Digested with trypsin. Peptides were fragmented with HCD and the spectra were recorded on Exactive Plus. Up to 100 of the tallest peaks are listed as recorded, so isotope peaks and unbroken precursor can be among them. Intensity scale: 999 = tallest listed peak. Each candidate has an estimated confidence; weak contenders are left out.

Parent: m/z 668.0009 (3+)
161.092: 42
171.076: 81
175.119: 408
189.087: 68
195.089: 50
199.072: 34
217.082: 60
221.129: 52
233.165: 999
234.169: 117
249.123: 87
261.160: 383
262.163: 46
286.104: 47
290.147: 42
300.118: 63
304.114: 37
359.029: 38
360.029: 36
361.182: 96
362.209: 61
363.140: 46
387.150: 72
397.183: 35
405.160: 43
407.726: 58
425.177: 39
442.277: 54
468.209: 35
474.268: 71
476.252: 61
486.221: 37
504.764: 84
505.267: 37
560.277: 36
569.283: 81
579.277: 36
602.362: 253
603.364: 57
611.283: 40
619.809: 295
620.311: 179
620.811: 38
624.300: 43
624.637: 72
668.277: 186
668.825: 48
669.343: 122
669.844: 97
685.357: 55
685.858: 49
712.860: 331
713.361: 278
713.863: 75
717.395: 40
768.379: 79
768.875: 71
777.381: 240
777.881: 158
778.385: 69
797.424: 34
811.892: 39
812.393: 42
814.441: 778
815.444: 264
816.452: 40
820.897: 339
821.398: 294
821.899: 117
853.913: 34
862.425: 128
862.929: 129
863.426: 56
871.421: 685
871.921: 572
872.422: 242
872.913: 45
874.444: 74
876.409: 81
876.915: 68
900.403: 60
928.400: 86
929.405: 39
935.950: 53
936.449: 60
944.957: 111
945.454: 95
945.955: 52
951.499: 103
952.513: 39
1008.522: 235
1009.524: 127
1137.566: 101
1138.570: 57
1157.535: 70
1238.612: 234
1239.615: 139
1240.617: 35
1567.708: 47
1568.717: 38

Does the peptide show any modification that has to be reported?
Nope.

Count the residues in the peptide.
Residue count: 18.

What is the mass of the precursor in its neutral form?
Result 2000.981 Da; calc: (m/z − 1.00728) × 3.

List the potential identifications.
1. LFTSESVTEGHPDKIADR, probability 0.99

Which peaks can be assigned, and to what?
233.165 [a2+], 814.441 [y7+], 871.421 [y16++], 871.921 [y16++ isotope], 175.119 [y1+], 261.160 [b2+], 820.897 [y15++], 712.860 [y13++], 619.809 [y11++], 821.398 [y15++ isotope], 713.361 [y13++ isotope], 815.444 [y7+ isotope], 602.362 [y5+], 872.422 [y16++ 2nd isotope], 777.381 [y14++], 1008.522 [y9+], 1238.612 [y11+], 620.311 [y11++ isotope], 777.881 [y14++ isotope], 1239.615 [y11+ isotope], 862.929 [y16-H2O++ isotope], 862.425 [y16-H2O++], 1009.524 [y9+ isotope], 821.899 [y15++ 2nd isotope], 234.169 [a2+ isotope], 944.957 [y17++], 951.499 [y8+], 1137.566 [y10+], 361.182 [y3+], 945.454 [y17++ isotope], 249.123 [int FT], 504.764 [y9++], 171.076 [int TS-H2O], 569.283 [y10++], 768.379 [y14-H2O++], 713.863 [y13++ 2nd isotope], 768.875 [y14-H2O++ isotope], 474.268 [y4+], 778.385 [y14++ 2nd isotope], 189.087 [int TS], 362.209 [b3+], 476.252 [y8++], 217.082 [int SE], 936.449 [y17-H2O++ isotope], 407.726 [y7++], 603.364 [y5+ isotope], 1138.570 [y10+ isotope], 863.426 [y16-H2O++ 2nd isotope], 935.950 [y17-H2O++], 221.129 [int FT-CO], 945.955 [y17++ 2nd isotope], 195.089 [int GH], 286.104 [int SES-H2O], 262.163 [b2+ isotope], 405.160 [int TSES], 812.393 [y15-H2O++ isotope], 290.147 [y2+], 161.092 [int TS-CO], 816.452 [y7+ 2nd isotope], 717.395 [y6+], 425.177 [int TEGH], 811.892 [y15-H2O++], 620.811 [y11++ 2nd isotope], 304.114 [int SES], 505.267 [y9++ isotope], 560.277 [b5-H2O+], 1240.617 [y11+ 2nd isotope], 797.424 [y7-NH3+], 199.072 [int SE-H2O]